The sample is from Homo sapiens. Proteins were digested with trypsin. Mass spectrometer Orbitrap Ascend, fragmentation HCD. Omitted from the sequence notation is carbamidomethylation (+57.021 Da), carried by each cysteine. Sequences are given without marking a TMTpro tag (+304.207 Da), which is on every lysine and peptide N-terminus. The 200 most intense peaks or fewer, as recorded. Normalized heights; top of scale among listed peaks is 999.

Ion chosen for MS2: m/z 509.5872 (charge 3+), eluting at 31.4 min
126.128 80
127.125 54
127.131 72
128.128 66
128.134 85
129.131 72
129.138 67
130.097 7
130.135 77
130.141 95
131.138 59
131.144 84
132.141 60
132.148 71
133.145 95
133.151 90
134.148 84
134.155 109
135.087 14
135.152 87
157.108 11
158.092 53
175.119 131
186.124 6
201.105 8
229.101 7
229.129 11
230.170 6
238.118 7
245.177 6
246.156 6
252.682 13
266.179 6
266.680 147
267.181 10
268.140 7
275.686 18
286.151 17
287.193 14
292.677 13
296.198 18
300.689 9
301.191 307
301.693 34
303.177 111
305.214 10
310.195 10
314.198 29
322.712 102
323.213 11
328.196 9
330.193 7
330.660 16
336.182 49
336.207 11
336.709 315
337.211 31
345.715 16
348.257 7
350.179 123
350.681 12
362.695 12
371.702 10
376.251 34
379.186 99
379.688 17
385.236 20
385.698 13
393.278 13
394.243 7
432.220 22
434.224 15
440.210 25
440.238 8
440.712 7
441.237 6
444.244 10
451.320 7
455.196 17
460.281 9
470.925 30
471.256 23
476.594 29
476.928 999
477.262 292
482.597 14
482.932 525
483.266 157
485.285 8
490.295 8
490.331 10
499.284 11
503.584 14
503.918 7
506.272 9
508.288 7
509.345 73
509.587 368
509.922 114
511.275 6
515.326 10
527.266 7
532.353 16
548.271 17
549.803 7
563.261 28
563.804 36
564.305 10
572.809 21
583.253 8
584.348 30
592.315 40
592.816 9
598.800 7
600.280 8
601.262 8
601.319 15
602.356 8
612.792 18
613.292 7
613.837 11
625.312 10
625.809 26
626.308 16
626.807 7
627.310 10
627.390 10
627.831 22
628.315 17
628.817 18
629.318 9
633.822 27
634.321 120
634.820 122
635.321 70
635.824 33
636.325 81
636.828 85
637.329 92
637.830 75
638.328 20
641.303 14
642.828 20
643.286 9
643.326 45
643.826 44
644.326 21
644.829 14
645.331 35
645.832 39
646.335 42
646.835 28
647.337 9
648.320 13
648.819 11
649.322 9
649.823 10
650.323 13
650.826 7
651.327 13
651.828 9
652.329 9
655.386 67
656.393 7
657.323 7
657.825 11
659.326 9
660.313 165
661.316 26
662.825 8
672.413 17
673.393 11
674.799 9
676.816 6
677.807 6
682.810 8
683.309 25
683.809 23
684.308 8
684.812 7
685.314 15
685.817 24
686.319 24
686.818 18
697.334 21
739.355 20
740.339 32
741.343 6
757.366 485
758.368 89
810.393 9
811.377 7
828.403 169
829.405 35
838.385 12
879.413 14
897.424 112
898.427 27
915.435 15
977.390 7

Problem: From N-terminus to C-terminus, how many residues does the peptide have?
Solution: 11 amino acid residues.

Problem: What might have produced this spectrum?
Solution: ARS(+79.97)APPMEGAR
Confidence in the match: 99%

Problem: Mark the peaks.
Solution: reporter at 126.128 | reporter at 127.125 | reporter at 127.131 | reporter at 128.128 | reporter at 128.134 | reporter at 129.131 | reporter at 129.138 | reporter at 130.135 | reporter at 130.141 | reporter at 131.138 | reporter at 131.144 | reporter at 132.141 | reporter at 132.148 | reporter at 133.145 | reporter at 133.151 | reporter at 134.148 | reporter at 134.155 | reporter at 135.152 | y1-H2O at 157.108 | y1-NH3 at 158.092 | y1 at 175.119 | int. PM-CO at 201.105 | int. PM at 229.101 | y2-NH3 at 229.129 | y2 at 246.156 | b2 2+ at 266.680 | b2 2+ isotope at 267.181 | y3-NH3 at 286.151 | b3-H3PO4 2+ at 301.191 | b3-H3PO4 2+ isotope at 301.693 | y3 at 303.177 | cleaved tag at 305.214 | y6 2+ at 330.660 | b4-H3PO4 2+ at 336.709 | b4-H3PO4 2+ isotope at 337.211 | a1 at 348.257 | b3 2+ at 350.179 | b3 2+ isotope at 350.681 | b1 at 376.251 | y7 2+ at 379.186 | y7 2+ isotope at 379.688 | b5-H3PO4 2+ at 385.236 | b4 2+ at 385.698 | y4 at 432.220 | b5 2+ at 434.224 | int. PPME at 455.196 | p-H3PO4 3+ at 476.928 | p-H3PO4 3+ isotope at 477.262 | b7-H3PO4 2+ at 499.284 | p-H2O 3+ at 503.584 | p-H2O 3+ isotope at 503.918 | p 3+ at 509.587 | p 3+ isotope at 509.922 | b2-NH3 at 515.326 | y10-H3PO4 2+ at 527.266 | b2 at 532.353 | b7 2+ at 548.271 | y5 at 563.261 | b8-H3PO4 2+ at 563.804 | b8-H3PO4 2+ isotope at 564.305 | int. PPMEGA at 583.253 | b9-H3PO4 2+ at 592.315 | b9-H3PO4 2+ isotope at 592.816 | b8 2+ at 612.792 | b8 2+ isotope at 613.292 | b10-H3PO4 2+ at 627.831 | b9 2+ at 641.303 | y6-NH3 at 643.286 | y6 at 660.313 | y6 isotope at 661.316 | b4-H3PO4 at 672.413 | b10 2+ at 676.816 | y7-H2O at 739.355 | y7-NH3 at 740.339 | y7-NH3 isotope at 741.343 | y7 at 757.366 | y7 isotope at 758.368 | y8-H2O at 810.393 | y8-NH3 at 811.377 | y8 at 828.403 | y8 isotope at 829.405 | y9-H3PO4 at 897.424 | y9-H3PO4 isotope at 898.427 | y9-H2O at 977.390

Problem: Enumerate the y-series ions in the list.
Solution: y1, y2, y3, y4, y5, y6, y7 and y8.

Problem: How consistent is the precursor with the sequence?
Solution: The calculated m/z is 509.5872, so the error is 0.0 ppm.

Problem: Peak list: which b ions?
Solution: b1, b2, b3, b4, b5, b7, b8, b9 and b10.

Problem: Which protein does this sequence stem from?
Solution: Prostate tumor-overexpressed gene 1 protein (PTOV1, Q86YD1), residues 51 to 61.